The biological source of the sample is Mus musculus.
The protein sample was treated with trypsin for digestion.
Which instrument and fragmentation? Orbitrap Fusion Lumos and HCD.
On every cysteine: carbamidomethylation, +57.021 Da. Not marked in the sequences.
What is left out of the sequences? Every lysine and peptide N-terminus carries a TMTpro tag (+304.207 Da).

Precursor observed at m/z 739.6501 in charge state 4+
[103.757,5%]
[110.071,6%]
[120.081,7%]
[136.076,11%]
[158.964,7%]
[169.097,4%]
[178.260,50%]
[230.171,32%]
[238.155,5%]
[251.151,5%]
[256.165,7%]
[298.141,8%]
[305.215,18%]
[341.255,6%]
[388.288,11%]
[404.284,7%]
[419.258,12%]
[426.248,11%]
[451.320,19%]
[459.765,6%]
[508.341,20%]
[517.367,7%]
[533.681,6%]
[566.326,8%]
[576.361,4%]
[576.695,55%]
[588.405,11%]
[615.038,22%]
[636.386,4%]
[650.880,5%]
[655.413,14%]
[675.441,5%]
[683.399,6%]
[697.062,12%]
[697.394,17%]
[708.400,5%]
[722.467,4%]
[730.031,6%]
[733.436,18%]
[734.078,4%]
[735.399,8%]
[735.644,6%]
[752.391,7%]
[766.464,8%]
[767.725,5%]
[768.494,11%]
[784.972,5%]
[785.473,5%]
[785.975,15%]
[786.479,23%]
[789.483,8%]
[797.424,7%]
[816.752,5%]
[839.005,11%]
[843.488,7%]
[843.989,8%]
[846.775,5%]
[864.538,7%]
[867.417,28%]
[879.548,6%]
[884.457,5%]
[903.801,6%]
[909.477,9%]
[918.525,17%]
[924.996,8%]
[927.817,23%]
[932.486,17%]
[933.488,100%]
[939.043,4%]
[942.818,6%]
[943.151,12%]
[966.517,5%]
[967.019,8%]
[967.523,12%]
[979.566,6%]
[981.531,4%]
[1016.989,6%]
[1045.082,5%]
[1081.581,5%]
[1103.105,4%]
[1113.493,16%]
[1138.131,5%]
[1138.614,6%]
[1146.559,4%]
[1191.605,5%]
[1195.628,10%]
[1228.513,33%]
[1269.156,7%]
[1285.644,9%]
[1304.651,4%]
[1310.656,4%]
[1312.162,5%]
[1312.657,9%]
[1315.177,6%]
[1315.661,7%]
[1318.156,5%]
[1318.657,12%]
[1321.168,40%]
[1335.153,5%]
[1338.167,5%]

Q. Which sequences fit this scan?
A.
- NFGEDMDDERLKELFGK: 0.99

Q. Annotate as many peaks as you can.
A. 120.08: imm(F) | 305.22: whole tag | 419.26: b1 | 451.32: y1 | 508.34: y2 | 533.68: y8 3+ | 566.33: b2 | 576.70: y9 3+ | 615.04: y10 3+ | 655.41: y3 | 675.44: int. LKE | 697.06: y12 3+ | 697.39: y12 3+ iso1 | 730.03: b13 3+ | 735.40: y13 3+ | 752.39: b4 | 767.73: b14 3+ | 768.49: y4 | 797.42: y15 3+ | 816.75: b15 3+ | 864.54: y9 2+ | 867.42: b5 | 979.57: y11 2+ | 1045.08: y12 2+ | 1113.49: b7 | 1195.63: y15 2+ | 1228.51: b8 | 1269.16: y16 2+

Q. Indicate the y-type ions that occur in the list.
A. y1, y2, y3, y4, y8, y9, y10, y11, y12, y13, y15 and y16.

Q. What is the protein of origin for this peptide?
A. Polyadenylate-binding protein 1 (Pabpc1, P29341), residues 197 to 213.

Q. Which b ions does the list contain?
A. b1, b2, b4, b5, b7, b8, b13, b14 and b15.